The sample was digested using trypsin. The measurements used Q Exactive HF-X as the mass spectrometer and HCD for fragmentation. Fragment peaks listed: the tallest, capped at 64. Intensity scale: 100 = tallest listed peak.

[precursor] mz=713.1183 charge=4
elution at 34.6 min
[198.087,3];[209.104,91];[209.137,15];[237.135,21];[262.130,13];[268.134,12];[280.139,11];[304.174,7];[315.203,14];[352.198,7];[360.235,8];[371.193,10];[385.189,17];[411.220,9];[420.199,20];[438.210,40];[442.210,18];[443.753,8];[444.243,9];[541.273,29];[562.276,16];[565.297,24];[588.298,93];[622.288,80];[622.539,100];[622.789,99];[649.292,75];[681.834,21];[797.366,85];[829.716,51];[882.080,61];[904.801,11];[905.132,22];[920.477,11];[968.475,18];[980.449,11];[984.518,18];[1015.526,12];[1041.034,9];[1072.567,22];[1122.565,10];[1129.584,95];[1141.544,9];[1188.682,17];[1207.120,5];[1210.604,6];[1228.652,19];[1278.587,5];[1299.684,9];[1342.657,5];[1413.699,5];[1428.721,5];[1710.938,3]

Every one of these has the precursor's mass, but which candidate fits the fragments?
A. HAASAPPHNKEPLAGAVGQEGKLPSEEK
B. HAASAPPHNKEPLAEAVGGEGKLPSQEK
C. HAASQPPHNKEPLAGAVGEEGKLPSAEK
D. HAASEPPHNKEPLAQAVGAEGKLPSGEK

HAASAPPHNKEPLAEAVGGEGKLPSQEK, listed as B.

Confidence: almost certain, 99%
Assignments: 588.298 [y5] | 443.753 [y8(2+)] | 1015.526 [y9] | 1072.567 [y10] | 1129.584 [y11] | 565.297 [y11(2+)] | 1228.652 [y12] | 1299.684 [y13] | 1428.721 [y14] | 1041.034 [y20(2+)] | 904.801 [y27(3+)] | 209.104 [b2] | 280.139 [b3] | 438.210 [b5] | 268.134 [b6(2+)] | 385.189 [b8(2+)] | 442.210 [b9(2+)] | 541.273 [b16(3+)] | 262.130 [b3-H2O] | 420.199 [b5-H2O] | 562.276 [b11-NH3(2+)] | 371.193 [int. AEAV] | 411.220 [int. EPLA] | 905.132 [y27(3+) 13C]